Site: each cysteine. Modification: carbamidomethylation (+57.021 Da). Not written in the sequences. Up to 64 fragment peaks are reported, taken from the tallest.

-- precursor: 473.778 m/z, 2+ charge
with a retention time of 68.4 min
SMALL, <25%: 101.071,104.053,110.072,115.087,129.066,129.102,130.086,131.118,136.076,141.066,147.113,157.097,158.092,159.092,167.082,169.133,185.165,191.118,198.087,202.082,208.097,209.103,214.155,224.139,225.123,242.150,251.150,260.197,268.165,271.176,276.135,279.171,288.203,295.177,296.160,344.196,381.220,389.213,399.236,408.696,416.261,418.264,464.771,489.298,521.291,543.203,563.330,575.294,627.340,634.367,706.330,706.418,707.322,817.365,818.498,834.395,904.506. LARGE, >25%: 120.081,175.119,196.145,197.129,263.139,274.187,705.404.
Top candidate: QLAAFQLR
Posterior probability: 99%
Modifications: none; Formula: C43H71N13O11; Calculated monoisotopic mass: 945.5396 Da; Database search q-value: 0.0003; From protein: Trichohyalin-plectin-homology domain-containing protein (CHLRE_02g078550v5, A0A2K3E0E3); Position in protein: 386-393; Protein's organism: Chlamydomonas reinhardtii; Observed mass: 945.541 Da; Residues whose order the peaks leave open: Q1-L2
Labelled peaks:
ion	m/z
a1	101.071
Imm-F	120.081
y1-NH3	158.092
y1	175.119
a2	214.155
b2-H2O	224.139
b2-NH3	225.123
b2	242.150
y2-NH3	271.176
y2	288.203
b3-H2O	295.177
b3-NH3	296.160
y3-NH3	399.236
y3	416.261
precursor-H2O 2+	464.771
y4	563.330
y5	634.367
y6	705.404
Likely co-fragmented peptide: IQMWDVR (2+), giving y2 274.187, y3 389.213, y4 575.294, y5 706.330, y6 834.395

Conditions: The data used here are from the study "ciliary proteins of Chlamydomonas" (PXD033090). This one is from Chlamydomonas reinhardtii. Sample details: strain: 21gr (CC-1690, mt+); genotype: wild type; material: cilia. The protein sample was treated with trypsin for digestion. The peptide ions were fragmented by HCD; the mass spectrometer was Q Exactive HF.